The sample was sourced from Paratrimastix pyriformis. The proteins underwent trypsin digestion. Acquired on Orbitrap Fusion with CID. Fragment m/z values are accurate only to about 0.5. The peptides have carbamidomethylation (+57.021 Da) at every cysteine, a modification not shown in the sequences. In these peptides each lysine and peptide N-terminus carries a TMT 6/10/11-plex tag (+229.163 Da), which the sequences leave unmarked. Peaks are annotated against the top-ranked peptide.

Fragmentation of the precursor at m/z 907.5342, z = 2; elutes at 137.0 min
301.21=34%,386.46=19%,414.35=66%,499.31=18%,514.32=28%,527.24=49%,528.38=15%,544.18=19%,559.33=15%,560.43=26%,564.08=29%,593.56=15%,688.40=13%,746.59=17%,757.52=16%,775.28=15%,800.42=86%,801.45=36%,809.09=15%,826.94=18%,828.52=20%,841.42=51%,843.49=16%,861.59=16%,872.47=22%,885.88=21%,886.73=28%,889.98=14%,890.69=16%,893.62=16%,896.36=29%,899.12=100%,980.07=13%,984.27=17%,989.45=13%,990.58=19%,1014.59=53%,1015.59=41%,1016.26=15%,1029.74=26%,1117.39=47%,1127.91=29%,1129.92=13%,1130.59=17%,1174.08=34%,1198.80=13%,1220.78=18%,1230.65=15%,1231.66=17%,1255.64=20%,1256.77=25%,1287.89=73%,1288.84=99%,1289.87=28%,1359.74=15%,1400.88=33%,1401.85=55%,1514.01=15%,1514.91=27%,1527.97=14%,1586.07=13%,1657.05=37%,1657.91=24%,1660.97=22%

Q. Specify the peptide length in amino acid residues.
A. Residue count: 15.

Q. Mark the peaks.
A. [(559.33, "y5"), (688.40, "y6 +E"), (1014.59, "y9 +NLV"), (1230.65, "y11 +TD"), (1287.89, "y12 +G"), (1400.88, "y13 +I"), (1514.01, "y14 +L"), (757.52, "y14 2+"), (301.21, "b1 +A"), (414.35, "b2 +L"), (527.24, "b3 +I"), (800.42, "b6 +GTD"), (1255.64, "b10"), (896.36, "b7-H2O"), (386.46, "a2"), (499.31, "a3"), (528.38, "b3 M+1"), (801.45, "b6 M+1"), (1015.59, "y9 M+1")]

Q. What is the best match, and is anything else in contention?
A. ALIGTDNLVELAVTR (99%)

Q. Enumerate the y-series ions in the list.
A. y5, y6, y9, y11, y12, y13 and y14.

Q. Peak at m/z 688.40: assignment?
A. The signal at m/z 688.40 is annotated y6: the last 6 residues (ELAVTR), charge 1+.

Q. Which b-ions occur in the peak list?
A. b1, b2, b3, b6 and b10.

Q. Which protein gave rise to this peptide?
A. DNA double-strand break repair Rad50 ATPase (PAPYR_7345, A0ABQ8UIM0), residues 4962 to 4976.